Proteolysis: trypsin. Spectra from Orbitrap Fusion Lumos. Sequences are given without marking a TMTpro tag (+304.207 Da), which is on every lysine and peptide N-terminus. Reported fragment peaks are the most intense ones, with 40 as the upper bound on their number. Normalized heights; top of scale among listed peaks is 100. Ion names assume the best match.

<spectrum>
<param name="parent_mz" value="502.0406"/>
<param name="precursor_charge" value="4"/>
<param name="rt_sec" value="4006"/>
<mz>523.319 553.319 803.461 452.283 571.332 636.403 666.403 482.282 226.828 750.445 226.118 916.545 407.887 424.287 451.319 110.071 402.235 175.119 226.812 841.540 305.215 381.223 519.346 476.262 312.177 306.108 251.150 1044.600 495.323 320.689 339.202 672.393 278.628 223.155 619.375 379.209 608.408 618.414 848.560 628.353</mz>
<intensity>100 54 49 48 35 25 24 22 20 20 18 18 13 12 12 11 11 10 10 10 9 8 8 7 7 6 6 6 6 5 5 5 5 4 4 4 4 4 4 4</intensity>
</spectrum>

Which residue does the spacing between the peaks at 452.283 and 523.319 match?
The peaks are 71.036 apart, matching alanine (A) with residue mass 71.037.

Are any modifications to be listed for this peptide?
No, there is none to report.

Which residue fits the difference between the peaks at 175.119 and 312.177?
gap=137.058; residue=histidine (H); residue mass=137.059

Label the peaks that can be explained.
523.319 (b2), 553.319 (y5), 803.461 (y7), 452.283 (b1), 571.332 (y10^2), 636.403 (b3), 666.403 (y6), 482.282 (y4), 750.445 (b4), 226.118 (int. PQ), 916.545 (y8), 424.287 (a1), 110.071 (imm H), 402.235 (y7^2), 175.119 (y1), 305.215 (intact tag), 381.223 (y10^3), 476.262 (int. PQIH), 312.177 (y2), 251.150 (int. IH), 1044.600 (y9), 495.323 (a2), 339.202 (int. PQI), 223.155 (int. IH-28), 379.209 (int. QIH), 608.408 (a3), 628.353 (y11^2)

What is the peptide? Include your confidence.
FALNNPQIHIAGLHR
Reliability: 99%

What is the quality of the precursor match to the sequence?
A theoretical m/z of 502.0408 puts the error at -0.5 ppm.

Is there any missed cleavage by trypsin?
Missed cleavages: none.

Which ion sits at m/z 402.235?
m/z 402.235 is labelled y7^2, which refers to the last 7 residues (HIAGLHR), charge 2+.